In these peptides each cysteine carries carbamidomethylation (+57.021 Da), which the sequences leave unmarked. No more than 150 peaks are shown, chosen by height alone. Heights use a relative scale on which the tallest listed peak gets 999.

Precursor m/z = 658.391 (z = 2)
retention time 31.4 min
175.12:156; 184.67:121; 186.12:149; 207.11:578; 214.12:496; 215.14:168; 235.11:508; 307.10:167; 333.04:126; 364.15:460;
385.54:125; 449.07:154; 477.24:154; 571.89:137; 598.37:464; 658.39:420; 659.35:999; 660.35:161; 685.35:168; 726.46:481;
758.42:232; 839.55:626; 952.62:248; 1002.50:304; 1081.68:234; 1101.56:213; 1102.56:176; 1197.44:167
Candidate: AYEILKNPVLR
Confidence in the match: 0.99
PTMs: none
Elemental formula: C61H102N16O16
Monoisotopic mass: 1314.7660 Da
Matched intensity: 52%
Neutral mass: 1314.767 Da
Order not fixed by the main ion series: A1-Y2, N7-L10
Labelled peaks: 175.12 y1, 598.37 y5, 726.46 y6, 839.55 y7, 952.62 y8, 1081.68 y9, 235.11 b2, 364.15 b3, 477.24 b4, 207.11 a2, 658.39 parent²⁺

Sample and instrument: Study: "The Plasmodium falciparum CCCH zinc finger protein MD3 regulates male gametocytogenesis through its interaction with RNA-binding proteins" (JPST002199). Conditions of this sample: organism: Plasmodium falciparum. The protein sample was treated with trypsin for digestion. Fragmentation was done with HCD.